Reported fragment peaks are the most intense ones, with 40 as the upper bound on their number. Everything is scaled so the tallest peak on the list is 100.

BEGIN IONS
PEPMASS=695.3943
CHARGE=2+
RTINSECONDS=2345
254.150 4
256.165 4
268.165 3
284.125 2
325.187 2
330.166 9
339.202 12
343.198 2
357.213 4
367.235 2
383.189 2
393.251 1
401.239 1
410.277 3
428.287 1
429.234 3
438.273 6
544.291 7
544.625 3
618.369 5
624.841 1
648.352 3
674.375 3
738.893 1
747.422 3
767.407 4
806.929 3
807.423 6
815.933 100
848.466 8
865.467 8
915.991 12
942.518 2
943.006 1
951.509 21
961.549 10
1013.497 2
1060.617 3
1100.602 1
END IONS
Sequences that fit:
- TDLVLTVTQMLR: 0.90
Chemical formula: C60H108N16O19S
Monoisotopic mass: 1388.7697 Da
Mass error: +3.1 ppm
Intensity explained: 15%
Backbone bonds with an ion: 5 of 11
Annotated peaks:
ion	m/z
y8	961.549
b3	330.166
y7	848.466
y5	648.352
y9	1060.617
y6	747.422
b4	429.234
a4	401.239

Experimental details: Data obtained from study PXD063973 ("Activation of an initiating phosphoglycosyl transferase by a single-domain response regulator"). The sample was obtained from Myxococcus xanthus DK 1622. The proteins were cleaved with trypsin. Mass spectrometer: Orbitrap Exploris 480. Fragmentation method: HCD.